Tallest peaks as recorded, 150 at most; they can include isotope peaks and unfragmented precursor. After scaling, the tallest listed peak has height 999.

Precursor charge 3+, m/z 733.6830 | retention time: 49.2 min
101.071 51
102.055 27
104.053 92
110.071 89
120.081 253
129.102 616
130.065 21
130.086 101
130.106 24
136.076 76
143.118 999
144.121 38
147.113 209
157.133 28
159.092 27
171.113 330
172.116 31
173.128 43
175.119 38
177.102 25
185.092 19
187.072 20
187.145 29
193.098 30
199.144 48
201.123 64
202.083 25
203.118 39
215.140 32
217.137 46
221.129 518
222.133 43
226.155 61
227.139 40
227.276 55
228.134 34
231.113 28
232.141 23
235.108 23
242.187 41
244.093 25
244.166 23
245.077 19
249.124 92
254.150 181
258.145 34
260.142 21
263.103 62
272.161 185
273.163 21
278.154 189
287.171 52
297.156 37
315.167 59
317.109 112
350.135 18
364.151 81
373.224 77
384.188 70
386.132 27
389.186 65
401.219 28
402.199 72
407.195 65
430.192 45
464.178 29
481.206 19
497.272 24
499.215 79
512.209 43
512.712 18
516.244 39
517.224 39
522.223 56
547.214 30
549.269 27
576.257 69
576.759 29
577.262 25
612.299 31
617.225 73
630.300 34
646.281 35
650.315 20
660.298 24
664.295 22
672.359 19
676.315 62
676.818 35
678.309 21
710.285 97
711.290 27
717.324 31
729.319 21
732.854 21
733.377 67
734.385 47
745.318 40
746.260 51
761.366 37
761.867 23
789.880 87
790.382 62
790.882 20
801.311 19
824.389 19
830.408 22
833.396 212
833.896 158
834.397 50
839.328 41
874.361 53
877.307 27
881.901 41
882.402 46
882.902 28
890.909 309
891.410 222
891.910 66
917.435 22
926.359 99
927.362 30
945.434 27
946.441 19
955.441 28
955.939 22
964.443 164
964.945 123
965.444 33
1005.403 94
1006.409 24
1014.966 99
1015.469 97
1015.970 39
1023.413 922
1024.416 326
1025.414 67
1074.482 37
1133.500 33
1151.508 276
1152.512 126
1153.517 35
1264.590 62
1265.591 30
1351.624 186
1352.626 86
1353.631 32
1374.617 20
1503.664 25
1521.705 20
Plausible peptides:
* GLTFDSGGISIKPSEGMDEMK (prob. 0.99)
Calculated mass: 2198.0235 Da
Cleavages seen: 17 of 20
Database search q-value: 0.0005
Residues the ladder does not order: G1-L2, G8-I9, G16-M17
Annotation:
ion	m/z
imm(E)	102.055
imm(M)	104.053
imm(F)	120.081
y1-H2O	129.102
y1-NH3	130.086
y1-H2O isotope	130.106
a2	143.118
a2 isotope	144.121
y1	147.113
b2	171.113
b2 isotope	172.116
int IS-CO	173.128
int PS	185.092
int EG	187.072
int LT-CO	187.145
int IS	201.123
int SGG	202.083
int LT	215.140
int TF-CO	221.129
int TF-CO isotope	222.133
int KP	226.155
int GGI	228.134
int TF-H2O	231.113
int FD-CO	235.108
int IK	242.187
a3	244.166
int DE	245.077
int TF	249.124
b3-H2O	254.150
int GIS	258.145
y2-H2O	260.142
int FD	263.103
b3	272.161
b3 isotope	273.163
y2	278.154
int SGGI	315.167
int DSGG	317.109
int FDS	350.135
int TFD	364.151
y3-H2O	389.186
b4-H2O	401.219
y3	407.195
y9(2+)	512.209
y9(2+) isotope	512.712
b5-H2O	516.244
y4	522.223
y10(2+)	576.257
y10(2+) isotope	576.759
y10(2+) 2nd isotope	577.262
int PSEGMD	617.225
a7	650.315
b7-H2O	660.298
y12(2+)	676.315
y12(2+) isotope	676.818
b7	678.309
y6	710.285
y6 isotope	711.290
b8-H2O	717.324
y14(2+)	761.366
y14(2+) isotope	761.867
y15(2+)	789.880
y15(2+) isotope	790.382
y15(2+) 2nd isotope	790.882
y16-H2O(2+)	824.389
b9-H2O	830.408
y16(2+)	833.396
y16(2+) isotope	833.896
y16(2+) 2nd isotope	834.397
y7	839.328
y17-H2O(2+)	881.901
y17-H2O(2+) isotope	882.402
y17-H2O(2+) 2nd isotope	882.902
y17(2+)	890.909
y17(2+) isotope	891.410
y17(2+) 2nd isotope	891.910
b10-H2O	917.435
y8	926.359
y8 isotope	927.362
y18-H2O(2+)	955.441
y18-H2O(2+) isotope	955.939
y18(2+)	964.443
y18(2+) isotope	964.945
y18(2+) 2nd isotope	965.444
y9-H2O	1005.403
y9-H2O isotope	1006.409
y19(2+)	1014.966
y19(2+) isotope	1015.469
y19(2+) 2nd isotope	1015.970
y9	1023.413
y9 isotope	1024.416
y9 2nd isotope	1025.414
y10-H2O	1133.500
y10	1151.508
y10 isotope	1152.512
y10 2nd isotope	1153.517
y11	1264.590
y11 isotope	1265.591
y12	1351.624
y12 isotope	1352.626
y12 2nd isotope	1353.631

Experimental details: Proteolytic enzyme: trypsin. Dissociation method: HCD.